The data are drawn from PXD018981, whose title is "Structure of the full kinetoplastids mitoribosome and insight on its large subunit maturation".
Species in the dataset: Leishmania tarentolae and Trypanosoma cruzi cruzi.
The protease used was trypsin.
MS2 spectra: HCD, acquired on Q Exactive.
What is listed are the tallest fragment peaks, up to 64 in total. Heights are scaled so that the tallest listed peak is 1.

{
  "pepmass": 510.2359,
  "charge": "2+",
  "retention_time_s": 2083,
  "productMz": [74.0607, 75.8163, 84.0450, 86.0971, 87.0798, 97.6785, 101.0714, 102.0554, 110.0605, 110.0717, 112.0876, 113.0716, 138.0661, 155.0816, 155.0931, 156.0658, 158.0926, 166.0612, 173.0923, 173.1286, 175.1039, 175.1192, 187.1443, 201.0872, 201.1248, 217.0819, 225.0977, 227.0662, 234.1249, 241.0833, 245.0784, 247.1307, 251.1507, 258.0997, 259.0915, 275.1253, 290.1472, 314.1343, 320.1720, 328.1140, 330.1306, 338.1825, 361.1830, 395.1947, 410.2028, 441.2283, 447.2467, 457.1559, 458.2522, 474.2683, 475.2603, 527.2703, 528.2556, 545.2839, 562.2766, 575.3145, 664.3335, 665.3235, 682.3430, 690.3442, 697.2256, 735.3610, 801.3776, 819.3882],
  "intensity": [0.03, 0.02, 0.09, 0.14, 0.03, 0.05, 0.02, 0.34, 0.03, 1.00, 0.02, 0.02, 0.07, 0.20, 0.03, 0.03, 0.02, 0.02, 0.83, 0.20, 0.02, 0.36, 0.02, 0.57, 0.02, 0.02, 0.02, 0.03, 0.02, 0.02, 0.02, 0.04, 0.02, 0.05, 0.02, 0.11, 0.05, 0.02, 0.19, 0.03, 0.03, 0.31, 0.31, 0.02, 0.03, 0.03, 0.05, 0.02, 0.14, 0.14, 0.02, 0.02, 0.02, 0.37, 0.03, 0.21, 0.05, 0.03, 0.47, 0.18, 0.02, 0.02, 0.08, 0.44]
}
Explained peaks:
immonium T 74.0607
immonium E-18 84.0450
immonium L/I 86.0971
immonium E 102.0554
immonium R-17 112.0876
y1-17 158.0926
a2 173.0923
y1 175.1192
b2 201.0872
internal DT 217.0819
internal ED-18 227.0662
internal EE-18 241.0833
internal ED 245.0784
internal EE 259.0915
y2 290.1472
b3 330.1306
y3 361.1830
y7^2+ 410.2028
y4 474.2683
y5 575.3145
y6 690.3442
y7-18 801.3776
y7 819.3882
Candidate: AEEDTIADR
Probability correct: 99%
Competing matches: n/a
Modified residues: none
Monoisotopic mass: 1018.4567 Da
Intensity explained: 51%
Protein match: Large ribosomal subunit protein mL43 (LtaPh_3120200, A0A640KQ43)
Protein's organism: Leishmania tarentolae
Order not shown by the fragments: A1-E2
Probable co-eluting peptide: SLHHSPWR/2 at m/z 510.26, with b2 201.1248, b3 338.1825, y3 458.2522, y4 545.2839, b5 562.2766, y5 682.3430